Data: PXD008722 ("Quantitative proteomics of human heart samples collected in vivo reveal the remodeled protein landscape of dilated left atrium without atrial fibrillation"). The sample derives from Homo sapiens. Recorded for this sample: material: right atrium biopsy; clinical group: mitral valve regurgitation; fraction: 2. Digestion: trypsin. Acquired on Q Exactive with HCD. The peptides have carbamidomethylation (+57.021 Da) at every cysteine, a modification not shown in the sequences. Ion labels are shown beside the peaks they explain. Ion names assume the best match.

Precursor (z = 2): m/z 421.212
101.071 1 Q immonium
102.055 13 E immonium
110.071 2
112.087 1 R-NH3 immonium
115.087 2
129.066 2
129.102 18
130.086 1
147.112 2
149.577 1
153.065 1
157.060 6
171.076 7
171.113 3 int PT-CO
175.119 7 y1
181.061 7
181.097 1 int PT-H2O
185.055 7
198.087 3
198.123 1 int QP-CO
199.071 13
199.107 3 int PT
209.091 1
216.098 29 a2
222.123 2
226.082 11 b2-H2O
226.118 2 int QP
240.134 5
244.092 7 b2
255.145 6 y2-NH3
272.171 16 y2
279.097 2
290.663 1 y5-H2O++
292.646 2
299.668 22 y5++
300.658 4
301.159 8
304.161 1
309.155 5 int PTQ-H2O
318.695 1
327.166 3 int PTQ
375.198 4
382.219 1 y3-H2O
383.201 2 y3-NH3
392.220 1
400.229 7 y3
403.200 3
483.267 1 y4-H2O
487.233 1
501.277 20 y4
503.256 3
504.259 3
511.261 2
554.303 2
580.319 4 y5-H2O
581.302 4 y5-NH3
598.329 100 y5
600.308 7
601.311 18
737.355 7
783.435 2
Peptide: NEPTQPR
Estimated confidence: 0.99
Mods: none; Chemical formula: C34H56N12O13; Calculated mass: 840.4090 Da; Intensity explained: 64%; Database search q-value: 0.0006; Source protein: PDZ and LIM domain protein 3 (PDLIM3, Q53GG5); Position in protein: 242-248; Species: Homo sapiens; Precursor neutral mass: 840.409 Da